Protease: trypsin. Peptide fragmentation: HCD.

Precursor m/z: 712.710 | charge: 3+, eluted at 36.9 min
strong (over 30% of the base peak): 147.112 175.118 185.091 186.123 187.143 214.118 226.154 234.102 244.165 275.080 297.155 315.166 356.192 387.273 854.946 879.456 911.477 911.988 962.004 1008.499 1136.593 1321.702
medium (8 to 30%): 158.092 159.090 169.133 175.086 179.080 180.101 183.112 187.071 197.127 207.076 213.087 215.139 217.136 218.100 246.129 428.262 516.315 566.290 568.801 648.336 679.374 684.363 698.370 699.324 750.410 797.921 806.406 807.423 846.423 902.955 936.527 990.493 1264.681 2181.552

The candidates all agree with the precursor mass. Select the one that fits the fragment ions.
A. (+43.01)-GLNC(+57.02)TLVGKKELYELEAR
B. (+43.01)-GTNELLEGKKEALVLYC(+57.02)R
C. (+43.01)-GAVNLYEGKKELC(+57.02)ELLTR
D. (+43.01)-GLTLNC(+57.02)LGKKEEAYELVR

D ((+43.01)-GLTLNC(+57.02)LGKKEEAYELVR).

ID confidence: 99%
Peak annotations: 1008.50: y(8) | 962.00: y(16)++ | 214.12: b(2) | 297.16: b(3)-H2O | 854.95: y(14)++ | 175.12: y(1) | 879.46: y(7) | 1136.59: y(9) | 315.17: b(3) | 187.14: LT-CO internal | 1321.70: y(11) | 275.08: NC(+57.02) internal | 387.27: y(3) | 911.48: y(15)++ | 186.12: a(2) | 750.41: y(6) | 797.92: y(13)++ | 846.42: y(14)-NH3++ | 215.14: LT internal | 158.09: y(1)-NH3 | 902.96: y(15)-NH3++ | 516.32: y(4) | 1264.68: y(10) | 990.49: y(8)-H2O | 197.13: LT-H2O internal | 679.37: y(5) | 568.80: y(9)++